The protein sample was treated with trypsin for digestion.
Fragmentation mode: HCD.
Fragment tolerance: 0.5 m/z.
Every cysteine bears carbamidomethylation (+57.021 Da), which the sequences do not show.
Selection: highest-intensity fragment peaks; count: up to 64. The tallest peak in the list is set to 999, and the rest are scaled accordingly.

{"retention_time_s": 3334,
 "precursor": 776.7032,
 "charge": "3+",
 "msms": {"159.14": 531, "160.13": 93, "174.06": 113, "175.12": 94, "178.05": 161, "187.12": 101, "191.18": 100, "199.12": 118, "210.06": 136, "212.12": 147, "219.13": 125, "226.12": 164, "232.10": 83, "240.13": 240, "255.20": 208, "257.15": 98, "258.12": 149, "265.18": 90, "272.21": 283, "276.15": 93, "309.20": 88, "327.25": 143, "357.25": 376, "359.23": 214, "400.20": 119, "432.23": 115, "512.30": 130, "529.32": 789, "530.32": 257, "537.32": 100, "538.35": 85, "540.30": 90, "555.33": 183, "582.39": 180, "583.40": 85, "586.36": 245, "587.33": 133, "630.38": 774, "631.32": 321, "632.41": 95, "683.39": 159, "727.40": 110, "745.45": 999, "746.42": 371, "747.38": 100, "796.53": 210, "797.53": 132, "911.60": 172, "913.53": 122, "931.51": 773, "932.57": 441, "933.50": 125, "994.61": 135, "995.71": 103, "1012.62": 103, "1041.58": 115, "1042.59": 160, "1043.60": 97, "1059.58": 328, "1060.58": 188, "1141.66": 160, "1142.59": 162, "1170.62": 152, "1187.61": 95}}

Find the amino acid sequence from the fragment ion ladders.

From precursor m/z 776.7032 and charge 3+, the neutral mass comes to 2327.088 Da.

y series, C-terminal residue first, counted from water plus a proton (19.018):
y2 272.21: +253.19 = possibly P + R (order not shown)
y3 432.23: +160.02 = C(+57.02)
y4 529.32: +97.09 = P
y5 630.38: +101.06 = T
y6 745.45: +115.07 = D
y7 931.51: +186.06 = W
y8 1059.58: +128.07 = K/Q
y9 1187.61: +128.03 = K/Q
Spacing between the final y ion and MH+: 1140.49 = a gap of unknown composition

Here is the b series, read from the N-terminus and starting from a proton (1.007):
b ion 357.25: +356.24 = a gap of unknown composition
b ion 582.39: +225.14 = possibly K/Q + P (order not shown)
b ion 683.39: +101.00 = T
b ion 796.53: +113.14 = L/I
b ion 911.60: +115.07 = D
b ion 1012.62: +101.02 = T
b ion 1141.66: +129.04 = E

The steps fix [356.24][225.14]TLDTE(K/Q)(K/Q)WDTPC[253.19], where a mass stands for residues that they leave open. I and L are not distinguished.

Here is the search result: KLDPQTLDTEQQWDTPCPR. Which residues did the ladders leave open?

356.24: KLD, 356.206 by calculation
225.14: PQ, 225.111 by calculation
253.19: PR, 253.154 by calculation
The peptide's calculated mass is 2327.085 Da.

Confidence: 99%
Peak annotations: 745.45 -> y6; 529.32 -> y4; 630.38 -> y5; 931.51 -> y7; 159.14 -> immonium W; 932.57 -> y7 M+1; 357.25 -> b3; 746.42 -> y6 M+1; 1059.58 -> y8; 631.32 -> y5 M+1; 272.21 -> y2; 530.32 -> y4 M+1; 796.53 -> b7; 255.20 -> y2-NH3; 1060.58 -> y8 M+1; 582.39 -> b5; 911.60 -> b8; 1141.66 -> b10; 683.39 -> b6; 1170.62 -> y9-NH3; 994.61 -> b9-H2O; 797.53 -> b7 M+1; 512.30 -> y4-NH3; 432.23 -> y3; 727.40 -> y6-H2O; 1012.62 -> b9; 995.71 -> b9-H2O M+1; 1187.61 -> y9; 265.18 -> y4 2+; 583.40 -> b5 M+1